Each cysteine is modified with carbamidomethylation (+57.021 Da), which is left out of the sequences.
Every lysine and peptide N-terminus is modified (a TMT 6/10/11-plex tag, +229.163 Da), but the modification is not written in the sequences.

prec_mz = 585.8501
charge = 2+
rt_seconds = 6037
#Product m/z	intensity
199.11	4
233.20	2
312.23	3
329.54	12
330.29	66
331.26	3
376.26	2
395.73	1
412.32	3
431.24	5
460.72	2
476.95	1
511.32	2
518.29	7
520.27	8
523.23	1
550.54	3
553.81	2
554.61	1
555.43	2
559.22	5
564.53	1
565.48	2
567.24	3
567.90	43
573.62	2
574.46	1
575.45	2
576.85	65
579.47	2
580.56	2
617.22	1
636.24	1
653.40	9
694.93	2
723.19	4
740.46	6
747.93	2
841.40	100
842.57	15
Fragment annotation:
330.29 → y3
431.24 → y4
518.29 → y5
329.54 → b1
653.40 → b4
740.46 → b5
841.40 → b6
312.23 → y3-H2O
576.85 → precursor-H2O^2+
Possible identities: {"VPQVSTPTL": "99%"}
Mods: only the fixed ones
Molecular formula: C50[13C]4H92N11[15N]O16
Monoisotopic mass: 1169.6859 Da
Intensity explained: 68%
Specificity: one end was not made by the enzyme

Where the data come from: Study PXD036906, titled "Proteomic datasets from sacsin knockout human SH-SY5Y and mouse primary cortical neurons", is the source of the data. Sample from Mus musculus. The peptides result from digestion with trypsin. The data were collected using CID fragmentation. Fragments were measured at unit resolution, so match them within 0.5 m/z.